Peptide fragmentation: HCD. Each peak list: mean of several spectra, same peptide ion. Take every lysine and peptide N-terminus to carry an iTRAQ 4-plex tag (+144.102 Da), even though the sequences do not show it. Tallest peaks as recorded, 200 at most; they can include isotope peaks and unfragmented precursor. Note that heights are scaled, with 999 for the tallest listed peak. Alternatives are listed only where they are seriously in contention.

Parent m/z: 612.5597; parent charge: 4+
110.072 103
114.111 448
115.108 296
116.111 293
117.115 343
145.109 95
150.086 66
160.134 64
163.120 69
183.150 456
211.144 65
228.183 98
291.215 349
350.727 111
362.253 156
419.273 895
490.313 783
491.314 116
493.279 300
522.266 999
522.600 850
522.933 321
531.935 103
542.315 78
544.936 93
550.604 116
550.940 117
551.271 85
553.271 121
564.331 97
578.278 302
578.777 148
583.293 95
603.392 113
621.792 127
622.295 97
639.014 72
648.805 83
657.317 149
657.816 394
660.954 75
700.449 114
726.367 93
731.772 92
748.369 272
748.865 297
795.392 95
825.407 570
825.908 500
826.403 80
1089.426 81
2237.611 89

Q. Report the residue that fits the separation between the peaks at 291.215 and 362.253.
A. Gap 71.038: alanine (A), residue mass 71.037.

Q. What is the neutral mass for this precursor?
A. Mass (neutral) 2446.210 Da, computed as (m/z − 1.00728) × 4.

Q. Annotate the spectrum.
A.
| m/z | ion |
|---|---|
| 291.215 | y1 |
| 362.253 | y2 |
| 419.273 | y3 |
| 490.313 | y4 |
| 603.392 | y5 |
| 700.449 | y6 |
| 350.727 | y6^2+ |
| 578.278 | b9^2+ |
| 621.792 | b10^2+ |
| 657.317 | b11^2+ |
| 795.392 | y15-H2O^2+ |
| 726.367 | b5-NH3 |
| 648.805 | b11-NH3^2+ |
| 748.369 | b13-H3PO4^2+ |
| 825.407 | b15-H3PO4^2+ |
| 183.150 | internal PL-CO |
| 211.144 | internal PL |
| 493.279 | internal PGPLAG |
| 145.109 | cleaved tag |
| 114.111 | reporter ion |
| 115.108 | reporter ion |
| 116.111 | reporter ion |
| 117.115 | reporter ion |
| 491.314 | y4 isotope |
| 578.777 | b9^2+ isotope |
| 622.295 | b10^2+ isotope |
| 748.865 | b13-H3PO4^2+ isotope |
| 825.908 | b15-H3PO4^2+ isotope |
| 826.403 | b15-H3PO4^2+ 2nd isotope |

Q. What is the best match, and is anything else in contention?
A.
1. AENQRPAEDSALS(+79.97)PGPLAGAK - secure, 99%

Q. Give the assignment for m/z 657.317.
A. What appears at m/z 657.317 is b11^2+, namely the first 11 residues (AENQRPAEDSA), charge 2+.

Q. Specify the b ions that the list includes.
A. b9, b10 and b11.

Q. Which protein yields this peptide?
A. Leucine-rich repeat flightless-interacting protein 1 (Lrrfip1, Q3UZ39), residues 290 to 310.